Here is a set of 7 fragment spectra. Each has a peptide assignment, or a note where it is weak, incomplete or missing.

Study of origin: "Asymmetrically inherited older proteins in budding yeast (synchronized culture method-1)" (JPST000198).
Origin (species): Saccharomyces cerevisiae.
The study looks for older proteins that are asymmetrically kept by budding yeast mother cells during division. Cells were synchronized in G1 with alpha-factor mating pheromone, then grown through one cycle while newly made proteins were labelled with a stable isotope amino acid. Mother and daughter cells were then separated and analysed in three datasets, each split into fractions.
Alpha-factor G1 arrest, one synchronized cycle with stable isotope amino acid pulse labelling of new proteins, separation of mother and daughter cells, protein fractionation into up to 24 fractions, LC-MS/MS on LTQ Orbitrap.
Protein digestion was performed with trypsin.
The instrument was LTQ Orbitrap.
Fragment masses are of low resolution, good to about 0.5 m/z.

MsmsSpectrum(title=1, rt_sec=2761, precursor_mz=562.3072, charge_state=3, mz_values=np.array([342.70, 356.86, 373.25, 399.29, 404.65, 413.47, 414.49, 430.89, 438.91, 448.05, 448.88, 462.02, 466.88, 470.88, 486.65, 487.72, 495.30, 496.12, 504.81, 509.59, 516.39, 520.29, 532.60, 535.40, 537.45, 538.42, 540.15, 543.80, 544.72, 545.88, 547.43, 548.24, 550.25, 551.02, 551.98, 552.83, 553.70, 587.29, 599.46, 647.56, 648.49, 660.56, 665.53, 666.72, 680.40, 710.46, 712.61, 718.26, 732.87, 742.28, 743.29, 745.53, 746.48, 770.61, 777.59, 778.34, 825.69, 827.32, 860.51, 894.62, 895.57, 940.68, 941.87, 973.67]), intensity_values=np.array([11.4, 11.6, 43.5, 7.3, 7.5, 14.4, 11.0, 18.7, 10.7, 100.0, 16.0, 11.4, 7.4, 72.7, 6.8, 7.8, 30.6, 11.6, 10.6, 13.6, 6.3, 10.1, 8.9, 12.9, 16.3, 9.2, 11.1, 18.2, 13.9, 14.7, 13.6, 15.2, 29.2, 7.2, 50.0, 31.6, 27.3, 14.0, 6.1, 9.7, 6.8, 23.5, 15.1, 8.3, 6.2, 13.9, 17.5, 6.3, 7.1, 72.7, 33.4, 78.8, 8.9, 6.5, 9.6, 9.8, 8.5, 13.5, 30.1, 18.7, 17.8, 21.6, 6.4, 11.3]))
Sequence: KKNDLILDPINC(cam)NK 99%
Peak annotations:
b6(2+): 356.86
y6(2+): 373.25
b7(2+): 413.47
y7(2+): 430.89
b8(2+): 470.88
y8(2+): 487.72
y4: 535.40
y9(2+): 543.80
b5: 599.46
b6: 712.61
y6: 745.53
y6 isotope: 746.48
b7: 825.69
y7: 860.51
b8: 940.68
b8 isotope: 941.87
y8: 973.67

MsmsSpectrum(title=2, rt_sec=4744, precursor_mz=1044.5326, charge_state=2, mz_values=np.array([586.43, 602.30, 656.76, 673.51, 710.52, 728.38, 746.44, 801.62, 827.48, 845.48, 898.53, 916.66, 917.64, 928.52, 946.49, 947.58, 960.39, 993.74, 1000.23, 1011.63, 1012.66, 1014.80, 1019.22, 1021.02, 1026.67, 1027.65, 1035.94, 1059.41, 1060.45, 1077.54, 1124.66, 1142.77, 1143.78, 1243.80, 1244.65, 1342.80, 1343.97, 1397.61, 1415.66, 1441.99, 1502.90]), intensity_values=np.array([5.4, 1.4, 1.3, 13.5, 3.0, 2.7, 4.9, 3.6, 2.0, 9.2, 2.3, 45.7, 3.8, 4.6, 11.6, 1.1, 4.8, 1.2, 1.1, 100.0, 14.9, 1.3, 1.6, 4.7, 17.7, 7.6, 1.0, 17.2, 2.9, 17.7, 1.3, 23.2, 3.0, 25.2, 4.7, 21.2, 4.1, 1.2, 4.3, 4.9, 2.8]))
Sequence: GVC(cam)ASTAVVTMPLQSPVTNR 90%
Peak annotations:
y5: 586.43
y6: 673.51
b8-H2O: 728.38
b8: 746.44
y7: 801.62
b9-H2O: 827.48
b9: 845.48
b10-H2O: 928.52
b10: 946.49
b10 isotope: 947.58
y9: 1011.63
y9 isotope: 1012.66
b11-H2O: 1059.41
b11-H2O isotope: 1060.45
b11: 1077.54
y10-H2O: 1124.66
y10: 1142.77
y10 isotope: 1143.78
y11: 1243.80
y11 isotope: 1244.65
y12: 1342.80
y12 isotope: 1343.97
b14: 1415.66
y13: 1441.99
b15: 1502.90

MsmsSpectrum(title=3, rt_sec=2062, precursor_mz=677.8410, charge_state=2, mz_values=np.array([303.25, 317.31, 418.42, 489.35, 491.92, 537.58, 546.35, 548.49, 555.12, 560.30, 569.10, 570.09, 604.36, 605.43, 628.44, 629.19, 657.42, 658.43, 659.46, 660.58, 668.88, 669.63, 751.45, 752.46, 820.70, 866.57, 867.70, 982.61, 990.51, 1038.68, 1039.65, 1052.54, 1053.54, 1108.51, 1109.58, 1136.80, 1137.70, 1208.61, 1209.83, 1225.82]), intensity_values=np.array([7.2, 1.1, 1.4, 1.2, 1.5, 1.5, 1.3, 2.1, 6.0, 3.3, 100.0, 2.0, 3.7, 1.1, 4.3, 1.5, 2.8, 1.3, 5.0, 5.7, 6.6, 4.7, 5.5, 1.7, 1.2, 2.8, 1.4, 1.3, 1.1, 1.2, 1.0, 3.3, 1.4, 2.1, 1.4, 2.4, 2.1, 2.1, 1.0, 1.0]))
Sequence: VFNQDFSVDKR 99%
Peak annotations:
y2: 303.25
y9(2+): 555.12
y10(2+): 628.44
precursor-H2O(2+): 668.88
y7: 866.57
y7 isotope: 867.70
b9: 1052.54
b9 isotope: 1053.54
y9: 1108.51
y9 isotope: 1109.58

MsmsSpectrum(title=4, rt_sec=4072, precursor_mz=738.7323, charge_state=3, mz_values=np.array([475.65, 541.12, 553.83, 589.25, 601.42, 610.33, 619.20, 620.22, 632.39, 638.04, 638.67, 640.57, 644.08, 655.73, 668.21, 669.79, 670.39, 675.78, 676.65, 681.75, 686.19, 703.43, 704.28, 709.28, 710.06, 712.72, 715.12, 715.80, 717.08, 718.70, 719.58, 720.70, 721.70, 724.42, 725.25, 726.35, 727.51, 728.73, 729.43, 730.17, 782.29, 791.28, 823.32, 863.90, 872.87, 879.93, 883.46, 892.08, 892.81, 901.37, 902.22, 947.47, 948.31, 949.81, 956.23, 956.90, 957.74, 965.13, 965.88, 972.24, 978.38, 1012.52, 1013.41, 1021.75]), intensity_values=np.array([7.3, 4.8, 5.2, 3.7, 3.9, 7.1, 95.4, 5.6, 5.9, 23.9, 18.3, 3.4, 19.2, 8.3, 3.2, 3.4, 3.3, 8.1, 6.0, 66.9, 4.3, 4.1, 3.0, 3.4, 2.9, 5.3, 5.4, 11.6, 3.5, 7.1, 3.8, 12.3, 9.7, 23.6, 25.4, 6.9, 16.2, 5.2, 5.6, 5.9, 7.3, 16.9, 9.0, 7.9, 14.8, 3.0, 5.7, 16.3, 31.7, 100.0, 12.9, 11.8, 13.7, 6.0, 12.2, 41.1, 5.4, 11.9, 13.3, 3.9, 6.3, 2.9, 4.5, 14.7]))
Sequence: ATIQGYDNDMRPVILVRPR 99%
Peak annotations:
y10(2+): 619.20
y5: 640.57
b12(2+) or y17(3+): 681.75
y13(2+): 791.28
y14(2+): 872.87
y15(2+): 901.37
y16-H2O(2+): 956.23
y16(2+): 965.13
b9: 978.38
y17(2+): 1021.75

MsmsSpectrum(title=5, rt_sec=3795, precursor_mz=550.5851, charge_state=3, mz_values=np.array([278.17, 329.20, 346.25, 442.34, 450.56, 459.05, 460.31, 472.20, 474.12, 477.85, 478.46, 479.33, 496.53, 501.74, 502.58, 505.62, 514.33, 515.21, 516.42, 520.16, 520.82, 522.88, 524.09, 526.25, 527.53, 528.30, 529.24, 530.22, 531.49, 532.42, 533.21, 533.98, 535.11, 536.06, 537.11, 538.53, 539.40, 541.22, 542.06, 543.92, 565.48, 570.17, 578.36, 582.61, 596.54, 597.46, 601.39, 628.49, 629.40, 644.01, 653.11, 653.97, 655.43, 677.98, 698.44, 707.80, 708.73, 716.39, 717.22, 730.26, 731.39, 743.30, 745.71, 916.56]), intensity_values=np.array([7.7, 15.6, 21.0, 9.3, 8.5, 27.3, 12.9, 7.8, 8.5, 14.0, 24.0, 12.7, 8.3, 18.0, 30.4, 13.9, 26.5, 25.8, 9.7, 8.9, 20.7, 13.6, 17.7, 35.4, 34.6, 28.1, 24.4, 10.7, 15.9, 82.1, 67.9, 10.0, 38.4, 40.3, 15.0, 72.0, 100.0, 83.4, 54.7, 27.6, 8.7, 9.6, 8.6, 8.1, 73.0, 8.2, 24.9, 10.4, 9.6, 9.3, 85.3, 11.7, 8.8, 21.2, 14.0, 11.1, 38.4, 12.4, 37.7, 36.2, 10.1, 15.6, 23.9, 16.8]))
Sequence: C(cam)GQLSTSWESHVMK 99%
Peak annotations:
y2: 278.17
b3: 346.25
b4 or y7(2+): 459.05
y12-H2O(3+): 472.20
y8(2+): 502.58
y4: 514.33
y10(2+): 596.54
y5: 601.39
y11(2+): 653.11
y12(2+): 717.22
y6: 730.26
y6 isotope: 731.39
y7: 916.56

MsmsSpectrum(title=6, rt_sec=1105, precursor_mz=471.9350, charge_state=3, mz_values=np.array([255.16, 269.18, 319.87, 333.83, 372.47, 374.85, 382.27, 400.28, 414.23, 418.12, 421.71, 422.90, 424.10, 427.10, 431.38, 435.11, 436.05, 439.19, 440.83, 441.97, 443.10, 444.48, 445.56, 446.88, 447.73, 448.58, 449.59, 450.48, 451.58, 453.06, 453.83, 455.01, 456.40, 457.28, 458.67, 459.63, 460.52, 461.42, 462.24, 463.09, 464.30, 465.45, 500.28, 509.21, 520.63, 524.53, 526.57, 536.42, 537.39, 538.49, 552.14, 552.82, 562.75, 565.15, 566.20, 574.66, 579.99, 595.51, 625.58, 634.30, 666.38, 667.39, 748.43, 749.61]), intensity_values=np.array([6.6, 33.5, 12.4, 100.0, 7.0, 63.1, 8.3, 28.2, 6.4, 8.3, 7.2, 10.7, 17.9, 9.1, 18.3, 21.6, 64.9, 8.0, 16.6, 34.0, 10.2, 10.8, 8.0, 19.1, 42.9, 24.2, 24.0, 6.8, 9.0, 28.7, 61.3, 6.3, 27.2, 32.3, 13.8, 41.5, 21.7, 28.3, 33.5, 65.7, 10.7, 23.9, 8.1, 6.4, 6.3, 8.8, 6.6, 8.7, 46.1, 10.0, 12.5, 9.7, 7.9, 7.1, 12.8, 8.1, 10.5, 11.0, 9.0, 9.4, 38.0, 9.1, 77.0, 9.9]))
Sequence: not identified

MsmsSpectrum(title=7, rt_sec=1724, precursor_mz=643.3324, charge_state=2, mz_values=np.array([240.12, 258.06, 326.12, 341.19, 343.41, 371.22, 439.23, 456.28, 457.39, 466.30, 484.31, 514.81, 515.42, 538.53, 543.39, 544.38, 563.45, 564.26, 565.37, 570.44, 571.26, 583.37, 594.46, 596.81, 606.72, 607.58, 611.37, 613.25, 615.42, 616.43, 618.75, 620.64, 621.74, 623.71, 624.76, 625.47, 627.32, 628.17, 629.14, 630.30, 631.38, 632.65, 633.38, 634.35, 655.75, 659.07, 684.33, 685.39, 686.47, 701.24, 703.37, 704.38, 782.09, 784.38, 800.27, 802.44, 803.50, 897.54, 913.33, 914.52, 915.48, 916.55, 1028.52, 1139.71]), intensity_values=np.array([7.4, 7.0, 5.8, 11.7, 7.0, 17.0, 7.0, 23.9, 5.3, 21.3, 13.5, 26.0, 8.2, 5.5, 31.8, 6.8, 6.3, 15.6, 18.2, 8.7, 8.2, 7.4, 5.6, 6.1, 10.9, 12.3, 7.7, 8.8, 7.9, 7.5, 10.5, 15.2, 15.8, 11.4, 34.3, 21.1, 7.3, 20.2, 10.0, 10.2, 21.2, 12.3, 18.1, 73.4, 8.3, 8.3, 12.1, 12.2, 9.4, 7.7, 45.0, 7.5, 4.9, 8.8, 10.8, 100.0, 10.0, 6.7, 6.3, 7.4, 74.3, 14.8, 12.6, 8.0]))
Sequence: GTVIIVC(cam)SDGHK 99%
Peak annotations:
b3-H2O: 240.12
b3: 258.06
y3: 341.19
b4: 371.22
y4-NH3: 439.23
y4: 456.28
y4 isotope: 457.39
b5-H2O: 466.30
b5: 484.31
y9(2+): 514.81
y5: 543.39
y5 isotope: 544.38
y10(2+): 564.26
b6-H2O: 565.37
b11(2+): 570.44
b6: 583.37
precursor-H2O(2+): 634.35
y6: 703.37
y6 isotope: 704.38
y7-H2O: 784.38
y7: 802.44
y7 isotope: 803.50
y8-H2O: 897.54
y8: 915.48
y8 isotope: 916.55
y9: 1028.52
b11: 1139.71